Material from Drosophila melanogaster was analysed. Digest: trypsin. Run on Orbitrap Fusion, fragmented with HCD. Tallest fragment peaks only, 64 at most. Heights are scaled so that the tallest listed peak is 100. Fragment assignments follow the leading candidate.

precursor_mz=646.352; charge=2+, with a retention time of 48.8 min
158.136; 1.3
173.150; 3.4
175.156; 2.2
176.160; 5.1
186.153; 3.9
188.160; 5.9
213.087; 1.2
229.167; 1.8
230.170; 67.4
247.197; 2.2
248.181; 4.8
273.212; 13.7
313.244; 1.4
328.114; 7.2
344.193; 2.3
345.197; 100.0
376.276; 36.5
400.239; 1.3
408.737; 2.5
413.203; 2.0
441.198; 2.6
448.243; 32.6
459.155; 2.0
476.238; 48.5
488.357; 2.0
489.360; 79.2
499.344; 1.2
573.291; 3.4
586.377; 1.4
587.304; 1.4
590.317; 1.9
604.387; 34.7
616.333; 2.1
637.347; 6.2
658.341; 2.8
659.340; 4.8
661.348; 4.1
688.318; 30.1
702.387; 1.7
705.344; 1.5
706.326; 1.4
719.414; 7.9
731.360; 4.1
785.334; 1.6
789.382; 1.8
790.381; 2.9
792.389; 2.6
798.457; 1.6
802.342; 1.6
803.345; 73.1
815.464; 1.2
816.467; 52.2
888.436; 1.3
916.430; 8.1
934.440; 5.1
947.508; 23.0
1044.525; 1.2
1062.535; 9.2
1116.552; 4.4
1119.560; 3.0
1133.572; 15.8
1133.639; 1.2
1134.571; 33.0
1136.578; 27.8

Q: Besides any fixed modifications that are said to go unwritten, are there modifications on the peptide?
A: Reportable modification: yes; a TMT 6/10/11-plex tag on the N-terminus and a TMT 6/10/11-plex tag on K7.

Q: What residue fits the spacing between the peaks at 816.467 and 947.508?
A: Gap 131.041: methionine (M), residue mass 131.040.

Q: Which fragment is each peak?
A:
ion	m/z
y1+ +K(tmt)	376.276
y2+ +L	489.360
y3+ +D	604.387
y4+ +D	719.414
y5+ +P	816.467
y5++	408.737
y6+ +M	947.508
b1+ +(tmt)-D	345.197
b2+ +M	476.238
b3+ +P	573.291
b4+ +D	688.318
b5+ +D	803.345
b6+ +L	916.430
y3-H2O+	586.377
y4-NH3+	702.387
y5-H2O+	798.457
b5-H2O+	785.334
a2+	448.243
a6+	888.436
precursor-H2O++	637.347
PD internal	213.087
PDD internal	328.114
PDDL internal	441.198
MPDD internal	459.155
whole tag	230.170

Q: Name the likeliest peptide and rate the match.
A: (tmt)-DMPDDLK(tmt)
Confidence: confident, 99%